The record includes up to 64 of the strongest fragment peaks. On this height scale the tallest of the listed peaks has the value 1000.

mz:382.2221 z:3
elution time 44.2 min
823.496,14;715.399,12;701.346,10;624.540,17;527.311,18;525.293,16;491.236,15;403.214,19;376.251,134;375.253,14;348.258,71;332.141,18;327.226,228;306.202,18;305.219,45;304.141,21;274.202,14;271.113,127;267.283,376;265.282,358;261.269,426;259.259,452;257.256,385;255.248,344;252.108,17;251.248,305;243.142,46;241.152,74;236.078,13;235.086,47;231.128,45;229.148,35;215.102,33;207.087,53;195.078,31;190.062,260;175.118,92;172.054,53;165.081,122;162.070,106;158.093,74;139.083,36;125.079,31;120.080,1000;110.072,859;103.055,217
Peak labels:
immonium F	120.080
immonium H	110.072
b1	376.251
y1	175.118
y1-NH3	158.093
a1	348.258
y4	525.293
Sequence: [TMTpro]-AFPNHVR [80%]
Neutral mass: 1143.644 Da

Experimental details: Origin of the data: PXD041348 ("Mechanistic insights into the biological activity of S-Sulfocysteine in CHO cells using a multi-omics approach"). The sample comes from Cricetulus griseus. Sample details: run type: fraction series; strain: CHO-K1 GS; material: cells; extract: tryptic peptides, high pH reversed-phase fraction; fraction: fraction 3. Proteolysis: trypsin. Spectrometer: timsTOF Pro.